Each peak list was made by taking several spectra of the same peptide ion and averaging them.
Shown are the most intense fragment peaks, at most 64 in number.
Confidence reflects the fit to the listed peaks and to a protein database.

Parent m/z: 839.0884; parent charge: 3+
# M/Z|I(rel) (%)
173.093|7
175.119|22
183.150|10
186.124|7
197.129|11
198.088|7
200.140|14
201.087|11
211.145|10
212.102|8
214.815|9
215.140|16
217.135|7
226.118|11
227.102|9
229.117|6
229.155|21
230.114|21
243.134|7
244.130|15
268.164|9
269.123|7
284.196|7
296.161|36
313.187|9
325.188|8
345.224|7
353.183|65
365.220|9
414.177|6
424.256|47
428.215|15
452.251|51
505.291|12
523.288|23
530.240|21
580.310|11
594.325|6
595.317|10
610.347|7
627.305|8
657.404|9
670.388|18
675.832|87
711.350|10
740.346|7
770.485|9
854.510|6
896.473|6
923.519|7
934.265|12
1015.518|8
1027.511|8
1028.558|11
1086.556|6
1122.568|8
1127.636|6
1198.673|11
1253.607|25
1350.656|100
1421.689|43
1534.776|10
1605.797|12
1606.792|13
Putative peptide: E[Glu->pyro-Glu]LAGVAGC[Carbamidomethyl]AVAIAPPEMYIDMAKR (0.99)
Elemental formula: C110H179N29O32S3
Protein match: Triosephosphate isomerase (tpiA, P0A858)
Location: 29-52
What each peak is: y1 = 175.119; y4 = 505.291; y7 = 896.473; y8 = 1027.511; y10 = 1253.607; y10++ = 627.305; y11 = 1350.656; y11++ = 675.832; y12 = 1421.689; y12++ = 711.350; y13 = 1534.776; b3 = 296.161; b4 = 353.183; b5 = 452.251; b6 = 523.288; b7 = 580.310; b8 = 740.346; a2 = 197.129; a3 = 268.164; a4 = 325.188; a5 = 424.256; int AK = 200.140; int PE = 227.102; int ID = 229.117; int VAI = 284.196

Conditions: The sample was obtained from Escherichia coli. Fragment ions were generated by HCD.